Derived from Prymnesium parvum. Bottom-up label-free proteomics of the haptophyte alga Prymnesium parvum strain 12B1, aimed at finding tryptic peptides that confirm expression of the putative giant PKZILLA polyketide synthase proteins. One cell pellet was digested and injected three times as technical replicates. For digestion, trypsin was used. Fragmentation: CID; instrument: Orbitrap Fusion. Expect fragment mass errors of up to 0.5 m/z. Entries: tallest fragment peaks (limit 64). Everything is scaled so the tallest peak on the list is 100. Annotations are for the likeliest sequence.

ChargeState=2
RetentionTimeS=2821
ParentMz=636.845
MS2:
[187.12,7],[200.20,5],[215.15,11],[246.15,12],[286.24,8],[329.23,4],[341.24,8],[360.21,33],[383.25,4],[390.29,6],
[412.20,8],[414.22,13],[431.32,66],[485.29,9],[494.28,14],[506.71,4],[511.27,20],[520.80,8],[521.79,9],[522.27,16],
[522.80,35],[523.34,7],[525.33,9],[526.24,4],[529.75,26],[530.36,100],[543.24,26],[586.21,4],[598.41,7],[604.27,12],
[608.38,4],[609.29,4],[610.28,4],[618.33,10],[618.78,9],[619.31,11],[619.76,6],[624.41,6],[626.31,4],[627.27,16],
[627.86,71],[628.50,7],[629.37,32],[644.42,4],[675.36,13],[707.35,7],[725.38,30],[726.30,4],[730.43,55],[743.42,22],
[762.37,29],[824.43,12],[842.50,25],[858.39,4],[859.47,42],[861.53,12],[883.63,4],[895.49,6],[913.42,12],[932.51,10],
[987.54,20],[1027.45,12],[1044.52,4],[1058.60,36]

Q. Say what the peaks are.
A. 187.12 a2 | 215.15 b2 | 246.15 y2 | 286.24 b3 | 360.21 y3 | 414.22 b4 | 431.32 y4 | 485.29 y9-H2O^2 | 494.28 y9^2 | 520.80 y10-H2O^2 | 525.33 b5-H2O | 529.75 y10^2 | 530.36 y5 | 543.24 b5 | 626.31 b6-H2O | 627.27 b6-NH3 | 627.86 prec-H2O^2 | 629.37 y6 | 644.42 b6 | 725.38 b7-H2O | 730.43 y7 | 743.42 b7 | 824.43 b8-H2O | 842.50 b8 | 859.47 y8 | 895.49 b9-H2O | 913.42 b9 | 987.54 y9 | 1027.45 b10 | 1058.60 y10

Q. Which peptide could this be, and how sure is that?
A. TLAQETVVANAR
How sure: 99%

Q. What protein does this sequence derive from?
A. Glucosamine-6-phosphate isomerase (AB1Y20_000074, A0AB34K5C1), residues 161 to 172.